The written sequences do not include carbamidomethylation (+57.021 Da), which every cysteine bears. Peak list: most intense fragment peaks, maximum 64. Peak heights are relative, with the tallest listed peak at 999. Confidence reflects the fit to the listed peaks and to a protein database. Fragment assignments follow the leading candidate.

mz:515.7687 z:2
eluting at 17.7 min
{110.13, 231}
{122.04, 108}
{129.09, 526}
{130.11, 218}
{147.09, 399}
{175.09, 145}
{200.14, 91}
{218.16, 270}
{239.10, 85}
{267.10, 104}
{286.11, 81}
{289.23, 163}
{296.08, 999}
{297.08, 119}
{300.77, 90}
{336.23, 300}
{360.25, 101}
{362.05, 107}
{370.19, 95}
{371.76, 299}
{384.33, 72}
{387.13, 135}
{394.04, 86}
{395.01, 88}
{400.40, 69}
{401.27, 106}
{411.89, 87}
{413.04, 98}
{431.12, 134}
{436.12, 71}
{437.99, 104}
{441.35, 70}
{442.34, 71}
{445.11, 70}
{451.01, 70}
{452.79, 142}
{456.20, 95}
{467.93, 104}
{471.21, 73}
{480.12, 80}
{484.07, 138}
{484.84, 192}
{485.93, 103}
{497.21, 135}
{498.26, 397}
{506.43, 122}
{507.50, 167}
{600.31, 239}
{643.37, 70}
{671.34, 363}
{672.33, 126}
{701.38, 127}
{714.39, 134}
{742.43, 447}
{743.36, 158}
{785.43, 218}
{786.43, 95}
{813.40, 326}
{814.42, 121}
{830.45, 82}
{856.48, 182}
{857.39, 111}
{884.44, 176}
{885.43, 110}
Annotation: y1 +K at 147.09, y2 +A at 218.16, y3 +A at 289.23, y4 +A at 360.25, b3 +RDD at 387.13, b6 +AAA at 600.31, b7 +A at 671.34, b7++ at 336.23, b8 +A at 742.43, b9 +A at 813.40, b10 +A at 884.44, y2-H2O at 200.14, b3-NH3 at 370.19, b4-NH3 at 441.35, a1 at 129.09, a7 at 643.37, a8 at 714.39, a9 at 785.43, y10-H2O or a10 at 856.48, b7 13C at 672.33, b8 13C at 743.36, b9 13C at 814.42, b10 13C at 885.43
Candidate: RDDAAAAAAAK
Reliability: 99%
Other candidates: none in contention
Elemental formula: C41H71N15O16 | Calculated monoisotopic mass: 1029.5203 Da | Error: +2.4 ppm | Explained intensity: 45% | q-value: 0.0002 | Taxon: Trypanosoma brucei | Measured neutral mass: 1029.523 Da

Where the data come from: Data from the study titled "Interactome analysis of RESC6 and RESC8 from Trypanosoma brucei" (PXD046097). Taxonomy: Trypanosoma brucei. Experimental condition: strain: procyclic form 29-13; material: mitochondrial extract; extract: streptavidin pulldown of biotinylated proteins; genotype: RESC6-TurboID, RESC14 RNAi. Proteins were digested with trypsin. How were the spectra acquired? On Orbitrap Fusion Lumos, using HCD. Fragments were measured at unit resolution, so match them within 0.5 m/z.